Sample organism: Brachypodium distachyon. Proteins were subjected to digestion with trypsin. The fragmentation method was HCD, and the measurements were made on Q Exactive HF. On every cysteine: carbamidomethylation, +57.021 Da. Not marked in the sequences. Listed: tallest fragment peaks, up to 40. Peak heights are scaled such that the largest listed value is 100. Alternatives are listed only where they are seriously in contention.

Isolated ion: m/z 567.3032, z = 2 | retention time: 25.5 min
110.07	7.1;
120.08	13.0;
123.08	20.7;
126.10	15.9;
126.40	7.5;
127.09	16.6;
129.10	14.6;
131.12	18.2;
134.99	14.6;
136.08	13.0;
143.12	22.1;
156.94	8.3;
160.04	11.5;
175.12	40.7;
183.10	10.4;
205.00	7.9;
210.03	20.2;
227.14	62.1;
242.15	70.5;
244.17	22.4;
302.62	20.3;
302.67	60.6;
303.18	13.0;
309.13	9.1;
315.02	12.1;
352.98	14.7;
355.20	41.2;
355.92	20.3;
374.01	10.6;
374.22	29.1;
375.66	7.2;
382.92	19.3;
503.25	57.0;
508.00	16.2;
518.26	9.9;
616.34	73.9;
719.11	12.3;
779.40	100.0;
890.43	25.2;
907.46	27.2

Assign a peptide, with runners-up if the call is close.
[Acetyl]-ALQYIEAQR (confidence 99%)

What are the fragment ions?
m/z 779.40: y(6)
m/z 616.34: y(5)
m/z 242.15: internal LQ
m/z 227.14: b(2)
m/z 503.25: y(4)
m/z 355.20: b(3)
m/z 175.12: y(1)
m/z 374.22: y(3)
m/z 907.46: y(7)
m/z 890.43: y(7)-NH3
m/z 136.08: imm Y
m/z 303.18: y(2)
m/z 518.26: b(4)

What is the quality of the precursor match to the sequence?
Computed m/z 567.3011, giving +3.7 ppm error.

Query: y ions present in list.
y1, y2, y3, y4, y5, y6 and y7.